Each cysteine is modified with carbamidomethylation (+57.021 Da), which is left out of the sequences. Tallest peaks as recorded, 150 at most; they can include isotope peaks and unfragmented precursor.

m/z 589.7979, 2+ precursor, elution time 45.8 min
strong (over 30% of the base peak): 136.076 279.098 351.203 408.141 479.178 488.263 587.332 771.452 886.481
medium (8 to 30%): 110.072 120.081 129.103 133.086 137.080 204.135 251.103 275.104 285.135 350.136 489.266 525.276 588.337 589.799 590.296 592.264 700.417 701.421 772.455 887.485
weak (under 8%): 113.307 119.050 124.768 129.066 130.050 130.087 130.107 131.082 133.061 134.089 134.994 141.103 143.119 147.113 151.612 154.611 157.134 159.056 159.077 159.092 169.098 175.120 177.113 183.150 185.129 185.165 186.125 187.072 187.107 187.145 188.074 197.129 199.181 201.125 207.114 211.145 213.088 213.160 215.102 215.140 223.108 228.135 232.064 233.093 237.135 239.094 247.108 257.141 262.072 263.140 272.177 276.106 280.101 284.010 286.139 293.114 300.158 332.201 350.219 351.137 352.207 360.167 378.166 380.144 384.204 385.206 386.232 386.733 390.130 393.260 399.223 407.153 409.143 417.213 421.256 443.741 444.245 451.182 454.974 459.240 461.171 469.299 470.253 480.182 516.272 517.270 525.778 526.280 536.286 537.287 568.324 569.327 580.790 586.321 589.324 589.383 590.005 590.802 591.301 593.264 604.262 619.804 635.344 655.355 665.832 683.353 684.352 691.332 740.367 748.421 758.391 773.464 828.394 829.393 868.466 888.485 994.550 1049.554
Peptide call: [Acetyl]-SYDALVHFGK - 99%
Precursor error: +3.8 ppm
Bonds covered: 9 of 9
Species: Homo sapiens
Precursor neutral mass: 1177.581 Da
Order not fixed by the main ion series: none
What each peak is: 147.113 [y1], 204.135 [y2], 351.203 [y3], 488.263 [y4], 587.332 [y5], 700.417 [y6], 771.452 [y7], 386.232 [y7^2], 886.481 [y8], 443.741 [y8^2], 1049.554 [y9], 525.276 [y9^2], 130.050 [b1], 293.114 [b2], 408.141 [b3], 479.178 [b4], 592.264 [b5], 691.332 [b6], 828.394 [b7], 129.103 [y1-18], 130.087 [y1-17], 186.125 [y2-18], 187.107 [y2-17], 470.253 [y4-18], 868.466 [y8-18], 516.272 [y9-18^2], 275.104 [b2-18], 390.130 [b3-18], 461.171 [b4-18], 380.144 [a3], 451.182 [a4], 580.790 [prec-18^2], 589.799 [prec^2], 157.134 [int AL-28], 159.077 [int DA-28], 185.129 [int AL], 185.165 [int LV-28], 187.072 [int DA], 213.160 [int LV], 237.135 [int VH], 251.103 [int YD-28], 257.141 [int HF-28], 279.098 [int YD], 285.135 [int HF], 300.158 [int DAL], 350.136 [int YDA], 350.219 [int LVH], 384.204 [int VHF], 399.223 [int DALV], 421.256 [int ALVH], 110.072 [H immonium], 120.081 [F immonium], 136.076 [Y immonium], 130.107 [y1-18 M+1], 137.080 [Y immonium M+1], 188.074 [int DA M+1], 276.106 [b2-18 M+1], 280.101 [int YD M+1], 286.139 [int HF M+1], 351.137 [int YDA M+1], 352.207 [y3 M+1], 385.206 [int VHF M+1], 386.733 [y7^2 M+1], 409.143 [b3 M+1], 444.245 [y8^2 M+1], 480.182 [b4 M+1], 489.266 [y4 M+1], 525.778 [y9^2 M+1], 526.280 [y9^2 M+2], 588.337 [y5 M+1], 590.296 [prec^2 M+1], 590.802 [prec^2 M+2], 591.301 [prec^2 M+3], 593.264 [b5 M+1], 701.421 [y6 M+1], 772.455 [y7 M+1], 773.464 [y7 M+2], 829.393 [b7 M+1], 887.485 [y8 M+1], 888.485 [y8 M+2]

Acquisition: The sample analysed here came from Homo sapiens. The proteins had been digested by trypsin. Fragmented using HCD.